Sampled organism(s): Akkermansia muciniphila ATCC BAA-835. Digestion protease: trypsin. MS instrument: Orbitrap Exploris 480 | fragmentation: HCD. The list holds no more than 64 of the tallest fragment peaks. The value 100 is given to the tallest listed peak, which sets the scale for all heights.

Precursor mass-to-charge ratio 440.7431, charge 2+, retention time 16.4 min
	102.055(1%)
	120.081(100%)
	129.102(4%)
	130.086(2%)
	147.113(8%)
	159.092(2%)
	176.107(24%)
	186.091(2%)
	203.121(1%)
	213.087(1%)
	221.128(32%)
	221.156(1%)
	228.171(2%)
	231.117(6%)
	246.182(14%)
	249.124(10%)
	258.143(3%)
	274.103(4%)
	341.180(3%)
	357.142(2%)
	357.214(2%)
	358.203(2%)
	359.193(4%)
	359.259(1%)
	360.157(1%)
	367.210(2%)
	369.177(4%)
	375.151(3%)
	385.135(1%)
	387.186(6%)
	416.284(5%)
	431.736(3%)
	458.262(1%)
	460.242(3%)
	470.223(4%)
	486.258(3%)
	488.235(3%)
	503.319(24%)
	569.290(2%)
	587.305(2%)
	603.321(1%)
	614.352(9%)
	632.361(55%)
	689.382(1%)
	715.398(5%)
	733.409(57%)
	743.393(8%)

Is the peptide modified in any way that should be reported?
Nope.

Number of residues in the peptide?
8 amino acid residues.

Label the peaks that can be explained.
* 102.055 = Imm-E
* 120.081 = Imm-F
* 129.102 = y1-H2O
* 130.086 = y1-NH3
* 147.113 = y1
* 221.128 = a2
* 228.171 = y2-H2O
* 231.117 = b2-H2O
* 246.182 = y2
* 249.124 = b2
* 258.143 = internal SGI
* 274.103 = internal ESG
* 357.214 = internal SGIV
* 358.203 = y7-H2O++
* 360.157 = b3-H2O
* 367.210 = y7++
* 375.151 = internal TESG
* 387.186 = internal ESGI
* 416.284 = y4
* 431.736 = prec-H2O++
* 503.319 = y5
* 614.352 = y6-H2O
* 632.361 = y6
* 715.398 = y7-H2O
* 733.409 = y7

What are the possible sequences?
FTESGIVK
P(correct): 99%
Next best: none close

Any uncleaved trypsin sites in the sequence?
No, none.

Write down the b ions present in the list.
b2.

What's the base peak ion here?
The ion Imm-F gives the peak at m/z 120.081; it corresponds to the immonium ion of phenylalanine.